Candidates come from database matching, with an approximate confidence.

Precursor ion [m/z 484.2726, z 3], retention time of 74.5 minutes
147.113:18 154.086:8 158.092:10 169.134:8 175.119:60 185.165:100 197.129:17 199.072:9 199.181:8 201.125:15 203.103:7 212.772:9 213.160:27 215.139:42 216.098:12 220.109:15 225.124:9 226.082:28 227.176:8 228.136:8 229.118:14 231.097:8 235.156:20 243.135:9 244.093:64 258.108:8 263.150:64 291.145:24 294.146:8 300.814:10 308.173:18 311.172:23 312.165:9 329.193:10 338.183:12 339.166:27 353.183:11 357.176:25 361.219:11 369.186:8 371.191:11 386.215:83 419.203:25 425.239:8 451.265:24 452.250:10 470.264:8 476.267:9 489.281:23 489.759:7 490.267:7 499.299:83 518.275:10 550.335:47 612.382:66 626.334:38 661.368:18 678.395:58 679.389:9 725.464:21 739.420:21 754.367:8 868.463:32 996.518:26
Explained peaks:
- y1 +R, 175.119
- y3 +SV, 361.219
- y4 +Q, 489.281
- y5 +H, 626.334
- y6 +L, 739.420
- y7 +E, 868.463
- y8 +Q, 996.518
- b2 +LV, 213.160
- y1-NH3, 158.092
- y8-H2O^2, 489.759
- a2, 185.165
- int. EIQ-H2O, 353.183
- int. EIQ, 371.191
- int. VEIQ, 470.264
Top hit: LVEIQELHQSVR
Confidence in the match: 0.99
Mods: none | Chemical formula: C63H107N19O20 | Calculated mass: 1449.7940 Da | Matched intensity: 27% | Protein match: Coiled-coil domain-containing protein 22 (Ccdc22, P86182) | Protein positions: 450-461 | Taxon: Rattus norvegicus

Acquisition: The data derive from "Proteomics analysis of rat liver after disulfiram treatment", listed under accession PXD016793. In terms of species, the sample is from Rattus norvegicus. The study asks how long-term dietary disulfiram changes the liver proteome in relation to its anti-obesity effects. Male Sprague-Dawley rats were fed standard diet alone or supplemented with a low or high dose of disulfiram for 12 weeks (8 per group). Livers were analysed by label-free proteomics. Peptides were generated by digestion with trypsin. Instrument used: Q Exactive. Fragmentation used: HCD.